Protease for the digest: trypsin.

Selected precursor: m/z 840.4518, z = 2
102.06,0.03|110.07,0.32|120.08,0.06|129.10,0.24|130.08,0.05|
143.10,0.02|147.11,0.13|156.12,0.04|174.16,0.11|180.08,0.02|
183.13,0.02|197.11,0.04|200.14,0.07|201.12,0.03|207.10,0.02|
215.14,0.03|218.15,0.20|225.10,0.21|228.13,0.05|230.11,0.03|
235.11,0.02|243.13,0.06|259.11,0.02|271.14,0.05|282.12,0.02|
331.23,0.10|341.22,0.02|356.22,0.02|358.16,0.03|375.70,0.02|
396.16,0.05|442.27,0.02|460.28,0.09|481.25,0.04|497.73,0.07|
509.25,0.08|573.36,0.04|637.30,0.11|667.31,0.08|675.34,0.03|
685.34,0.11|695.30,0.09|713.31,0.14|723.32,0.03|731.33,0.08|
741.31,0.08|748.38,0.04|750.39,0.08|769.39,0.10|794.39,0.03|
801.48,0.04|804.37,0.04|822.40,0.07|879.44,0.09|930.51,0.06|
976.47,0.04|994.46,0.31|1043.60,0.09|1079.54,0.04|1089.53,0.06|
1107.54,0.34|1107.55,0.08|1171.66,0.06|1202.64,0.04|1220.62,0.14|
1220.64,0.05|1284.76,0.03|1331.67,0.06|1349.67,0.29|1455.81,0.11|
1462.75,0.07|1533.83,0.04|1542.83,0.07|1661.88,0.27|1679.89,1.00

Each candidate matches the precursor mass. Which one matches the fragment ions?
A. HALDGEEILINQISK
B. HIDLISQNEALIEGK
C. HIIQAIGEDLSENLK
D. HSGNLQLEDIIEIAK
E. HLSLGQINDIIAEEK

Select D (HSGNLQLEDIIEIAK).

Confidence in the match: 99%
Assignments:
  1679.89 precursor
  1107.54 b10
  110.07 imm(H)
  994.46 b9
  1349.67 b12
  129.10 y1-H2O
  225.10 b2
  218.15 y2
  1220.62 b11
  147.11 y1
  637.30 b6
  1455.81 y13
  331.23 y3
  460.28 y4
  1043.60 y9
  879.44 b8
  750.39 b7
  509.25 b5
  200.14 y2-H2O
  1462.75 b13
  497.73 b9 2+
  1542.83 y14
  1089.53 b10-H2O
  1171.66 y10
  930.51 y8
  243.13 int. LE
  1331.67 b12-H2O
  228.13 int. NL
  396.16 b4
  976.47 b9-H2O
  573.36 y5
  481.25 a5
  801.48 y7
  1079.54 a10
  1202.64 b11-H2O
  358.16 int. LED
  215.14 int. LE-CO
  102.06 imm(E)
  1284.76 y11
  675.34 b12 2+
  442.27 y4-H2O
  356.22 int. IIE
  282.12 b3
  375.70 b7 2+